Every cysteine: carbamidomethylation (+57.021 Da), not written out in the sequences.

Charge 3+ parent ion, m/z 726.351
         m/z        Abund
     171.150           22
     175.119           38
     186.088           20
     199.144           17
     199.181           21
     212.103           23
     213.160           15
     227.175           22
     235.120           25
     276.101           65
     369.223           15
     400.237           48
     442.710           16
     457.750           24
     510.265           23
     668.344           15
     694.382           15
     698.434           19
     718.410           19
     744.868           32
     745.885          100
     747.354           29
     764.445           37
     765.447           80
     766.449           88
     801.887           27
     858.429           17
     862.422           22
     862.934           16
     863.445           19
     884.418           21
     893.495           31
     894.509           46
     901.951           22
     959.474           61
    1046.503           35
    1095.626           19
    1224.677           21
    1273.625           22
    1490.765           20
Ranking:
1) AGM[Oxidation]VSLNGGTGGLSPHGPFGGYK, probability 90%
Monoisotopic mass: 2176.0371 Da; Cleavages seen: 10 of 22; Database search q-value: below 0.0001; Protein: Aldehyde dehydrogenase (FRAAL4196, Q0RI34); Location: 438-460; Organism: Frankia alni; Neutral mass: 2176.031 Da
Interpreted peaks:
mz,ion
276.101,b3
959.474,y9
1046.503,y10
744.868,y16++
801.887,y17++
212.103,b3-CH4SO
1273.625,y13
862.422,y8
901.951,y19++
858.429,y18++
668.344,y6

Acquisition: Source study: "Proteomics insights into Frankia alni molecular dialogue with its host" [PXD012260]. The sample originates from Frankia alni ACN14a. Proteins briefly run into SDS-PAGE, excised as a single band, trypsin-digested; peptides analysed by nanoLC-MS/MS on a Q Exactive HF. The proteins underwent trypsin digestion.